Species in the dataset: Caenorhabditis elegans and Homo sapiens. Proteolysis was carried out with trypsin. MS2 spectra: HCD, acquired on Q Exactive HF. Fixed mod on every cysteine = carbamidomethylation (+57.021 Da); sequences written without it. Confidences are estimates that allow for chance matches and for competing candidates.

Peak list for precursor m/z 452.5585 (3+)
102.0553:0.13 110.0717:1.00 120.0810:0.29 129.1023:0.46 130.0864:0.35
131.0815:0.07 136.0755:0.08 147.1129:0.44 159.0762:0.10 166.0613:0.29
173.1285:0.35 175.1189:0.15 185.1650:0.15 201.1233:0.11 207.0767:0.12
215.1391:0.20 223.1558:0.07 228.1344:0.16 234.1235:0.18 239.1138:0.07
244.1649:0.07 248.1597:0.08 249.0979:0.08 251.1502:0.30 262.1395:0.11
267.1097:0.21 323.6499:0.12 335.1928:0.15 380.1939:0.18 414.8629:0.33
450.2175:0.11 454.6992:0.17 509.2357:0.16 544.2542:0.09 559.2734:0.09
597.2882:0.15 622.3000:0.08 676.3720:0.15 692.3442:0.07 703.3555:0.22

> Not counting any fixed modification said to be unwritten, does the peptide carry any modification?
Nope.

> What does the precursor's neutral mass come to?
Evaluating 3 × (m/z − 1.00728) gives 1354.654 Da.

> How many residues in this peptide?
It contains 11 residues.

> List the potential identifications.
IHEIEHFDSTK (99%)

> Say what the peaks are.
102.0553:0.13[imm(E)] 110.0717:1.00[imm(H)] 120.0810:0.29[imm(F)] 129.1023:0.46[y1-H2O] 130.0864:0.35[y1-NH3]
131.0815:0.07[unassigned] 136.0755:0.08[unassigned] 147.1129:0.44[y1] 159.0762:0.10[unassigned] 166.0613:0.29[unassigned]
173.1285:0.35[unassigned] 175.1189:0.15[unassigned] 185.1650:0.15[unassigned] 201.1233:0.11[unassigned] 207.0767:0.12[unassigned]
215.1391:0.20[unassigned] 223.1558:0.07[a2] 228.1344:0.16[unassigned] 234.1235:0.18[unassigned] 239.1138:0.07[internal-HE-CO]
244.1649:0.07[unassigned] 248.1597:0.08[y2] 249.0979:0.08[internal-HE-H2O] 251.1502:0.30[b2] 262.1395:0.11[unassigned]
267.1097:0.21[internal-HE] 323.6499:0.12[unassigned] 335.1928:0.15[y3] 380.1939:0.18[b3] 414.8629:0.33[y10+++]
450.2175:0.11[y4] 454.6992:0.17[unassigned] 509.2357:0.16[internal-HEIE] 544.2542:0.09[y9-H2O++] 559.2734:0.09[unassigned]
597.2882:0.15[y5] 622.3000:0.08[unassigned] 676.3720:0.15[unassigned] 692.3442:0.07[unassigned] 703.3555:0.22[unassigned]